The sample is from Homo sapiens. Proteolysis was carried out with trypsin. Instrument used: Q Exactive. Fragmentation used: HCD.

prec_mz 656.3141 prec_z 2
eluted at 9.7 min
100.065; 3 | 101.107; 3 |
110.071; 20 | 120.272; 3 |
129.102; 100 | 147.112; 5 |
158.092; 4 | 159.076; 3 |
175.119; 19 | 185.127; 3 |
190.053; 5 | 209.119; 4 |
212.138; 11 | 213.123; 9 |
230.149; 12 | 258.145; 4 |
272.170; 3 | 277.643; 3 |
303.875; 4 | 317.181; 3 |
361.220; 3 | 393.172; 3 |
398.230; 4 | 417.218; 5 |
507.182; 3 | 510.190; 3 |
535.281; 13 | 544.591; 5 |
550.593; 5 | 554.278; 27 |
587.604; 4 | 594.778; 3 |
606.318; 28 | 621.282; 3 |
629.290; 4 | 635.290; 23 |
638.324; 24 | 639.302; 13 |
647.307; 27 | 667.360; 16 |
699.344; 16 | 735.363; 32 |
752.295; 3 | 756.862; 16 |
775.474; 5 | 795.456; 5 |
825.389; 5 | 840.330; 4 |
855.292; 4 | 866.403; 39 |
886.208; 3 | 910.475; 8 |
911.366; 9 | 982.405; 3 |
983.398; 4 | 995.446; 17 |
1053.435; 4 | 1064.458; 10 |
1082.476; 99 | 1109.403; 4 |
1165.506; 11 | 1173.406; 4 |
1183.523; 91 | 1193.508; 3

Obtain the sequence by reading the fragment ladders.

Since the precursor at m/z 656.3141 has charge 2+, its neutral mass is 1310.614 Da.

The y ions, taken from the C-terminus, build up from water plus a proton (19.018):
y1 175.119: +156.101 = R
y3 361.220: +186.101 = possibly S + V (order not shown)
y5 535.281: +174.061 = possibly S + S
y6 606.318: +71.037 = A
y7 735.363: +129.045 = E
y8 866.403: +131.040 = M
y9 995.446: +129.043 = E
y10 1082.476: +87.030 = S
y11 1183.523: +101.047 = T
Difference between MH+ and the last y ion: 128.10 = K

Start at 1.007 (a proton) and follow the b series from the N-terminus:
b2 230.149: +229.142 = possibly K + T (order not shown)
b3 317.181: +87.032 = S

What the steps support is KTSEMEA<gap 174.061><gap 186.101>R; they leave the rest open.

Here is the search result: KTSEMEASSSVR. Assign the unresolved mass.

174.061 = SS (calculated 174.064)
186.101 = SV (calculated 186.100)
Calculated mass 1310.614 Da; observed 1310.614 Da.

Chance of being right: 99%
Ions assigned: 101.107 = a1, 158.092 = y1-NH3, 159.076 = internal AS, 175.119 = y1, 212.138 = b2-H2O, 213.123 = b2-NH3, 230.149 = b2, 317.181 = b3, 361.220 = y3, 535.281 = y5, 606.318 = y6, 647.307 = p-H2O^2, 735.363 = y7, 866.403 = y8, 995.446 = y9, 1064.458 = y10-H2O, 1082.476 = y10, 1165.506 = y11-H2O, 1183.523 = y11